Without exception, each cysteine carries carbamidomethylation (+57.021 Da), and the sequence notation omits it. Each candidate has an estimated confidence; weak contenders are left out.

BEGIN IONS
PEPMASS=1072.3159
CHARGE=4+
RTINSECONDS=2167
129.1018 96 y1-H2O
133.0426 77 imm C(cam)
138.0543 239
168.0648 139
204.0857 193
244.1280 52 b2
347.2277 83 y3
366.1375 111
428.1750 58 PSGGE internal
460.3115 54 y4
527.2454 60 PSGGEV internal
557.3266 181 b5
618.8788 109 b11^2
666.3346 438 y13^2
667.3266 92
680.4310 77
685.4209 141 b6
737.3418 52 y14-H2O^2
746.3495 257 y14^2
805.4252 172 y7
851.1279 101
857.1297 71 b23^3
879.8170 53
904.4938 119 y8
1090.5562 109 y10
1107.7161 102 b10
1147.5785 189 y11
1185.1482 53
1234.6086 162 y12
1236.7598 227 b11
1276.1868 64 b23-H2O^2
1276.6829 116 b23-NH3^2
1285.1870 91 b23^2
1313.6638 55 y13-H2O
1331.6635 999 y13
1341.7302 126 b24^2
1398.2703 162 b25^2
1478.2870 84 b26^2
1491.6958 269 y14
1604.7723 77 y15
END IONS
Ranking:
1. KDTVIKPLLVEPEGLEKETTFNSLLCPSGGEVSEELSLK (prob. 0.90)
PTMs: only the fixed ones; Formula: C189H313N45O65S; Calculated monoisotopic mass: 4285.2291 Da; Precursor mass error: +1.3 ppm; Share of listed intensity explained: 82%; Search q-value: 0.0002; From protein: Alpha-2-macroglobulin (A2M, P01023); Taxon: Homo sapiens; Observed mass: 4285.234 Da; Order not fixed by the main ion series: K1-D2, T3-I5, P7-V10, P12-S23, G30-E31, S33-E35, S37-K39

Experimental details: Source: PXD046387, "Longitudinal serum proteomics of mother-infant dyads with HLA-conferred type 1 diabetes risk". The sample derives from Homo sapiens. Protease for the digest: trypsin. The instrument was Q Exactive HF, and the fragmentation method was HCD.